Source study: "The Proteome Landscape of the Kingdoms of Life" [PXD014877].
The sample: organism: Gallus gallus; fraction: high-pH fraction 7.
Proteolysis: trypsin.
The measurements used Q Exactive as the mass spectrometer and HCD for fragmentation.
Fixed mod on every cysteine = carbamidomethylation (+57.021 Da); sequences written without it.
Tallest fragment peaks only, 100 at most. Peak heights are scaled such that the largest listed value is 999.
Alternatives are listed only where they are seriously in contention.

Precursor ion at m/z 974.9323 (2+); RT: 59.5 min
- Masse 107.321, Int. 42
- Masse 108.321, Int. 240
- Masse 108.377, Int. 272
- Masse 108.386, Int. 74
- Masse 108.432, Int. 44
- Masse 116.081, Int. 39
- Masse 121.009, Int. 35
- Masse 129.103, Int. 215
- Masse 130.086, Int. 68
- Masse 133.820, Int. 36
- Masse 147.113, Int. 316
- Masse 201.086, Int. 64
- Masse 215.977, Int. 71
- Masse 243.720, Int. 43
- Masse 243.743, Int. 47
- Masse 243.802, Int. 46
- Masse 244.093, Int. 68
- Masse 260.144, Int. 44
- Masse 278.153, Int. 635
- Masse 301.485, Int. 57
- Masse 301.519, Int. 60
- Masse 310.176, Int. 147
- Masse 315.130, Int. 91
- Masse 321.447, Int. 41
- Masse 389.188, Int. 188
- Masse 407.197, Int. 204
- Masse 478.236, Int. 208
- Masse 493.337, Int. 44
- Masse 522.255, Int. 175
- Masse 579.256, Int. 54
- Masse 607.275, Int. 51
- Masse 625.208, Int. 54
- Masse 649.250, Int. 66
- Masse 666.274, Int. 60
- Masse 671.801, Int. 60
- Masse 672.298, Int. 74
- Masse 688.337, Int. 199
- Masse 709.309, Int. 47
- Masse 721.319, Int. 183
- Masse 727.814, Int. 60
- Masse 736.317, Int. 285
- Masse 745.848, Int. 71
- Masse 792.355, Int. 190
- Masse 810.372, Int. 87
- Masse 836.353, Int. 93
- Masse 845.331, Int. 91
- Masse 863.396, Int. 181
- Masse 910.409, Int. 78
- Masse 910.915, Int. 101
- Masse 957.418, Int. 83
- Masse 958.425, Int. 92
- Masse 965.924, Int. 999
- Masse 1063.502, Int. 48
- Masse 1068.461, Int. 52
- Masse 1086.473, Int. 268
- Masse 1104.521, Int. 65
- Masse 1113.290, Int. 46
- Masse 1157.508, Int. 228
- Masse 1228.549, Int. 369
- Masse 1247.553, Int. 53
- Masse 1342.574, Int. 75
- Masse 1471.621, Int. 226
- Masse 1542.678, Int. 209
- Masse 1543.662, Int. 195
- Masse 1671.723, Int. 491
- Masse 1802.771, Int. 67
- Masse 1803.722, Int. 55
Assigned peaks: y1 147.113, y2 278.153, y3 407.197, y4 478.236, y5 607.275, y6 721.319, y7 792.355, y8 863.396, y10 1104.521, y12 2+ 688.337, y13 2+ 745.848, y14 2+ 810.372, y16 2+ 910.409, b2 201.086, b7 845.331, b8 958.425, b9 1086.473, b10 1157.508, b10 2+ 579.256, b11 1228.549, b12 1342.574, b12 2+ 671.801, b13 1471.621, b13 2+ 736.317, b14 1542.678, b15 1671.723, b15 2+ 836.353, b16 1802.771, y1-H2O 129.103, y1-NH3 130.086, y2-H2O 260.144, y3-H2O 389.188, b9-H2O 1068.461, b13-NH3 2+ 727.814, parent-H2O 2+ 965.924, int(NE) 244.093, int(ANE) 315.130, b12 2+ isotope 672.298, y16 2+ isotope 910.915
Top hit: EAEEDRDLQAANEAEMK - 0.99
Modified residues: none
Chemical formula: C77H125N23O34S
Calculated mass: 1947.8480 Da
Mass error: +1.1 ppm
Cleavages seen: 15 of 16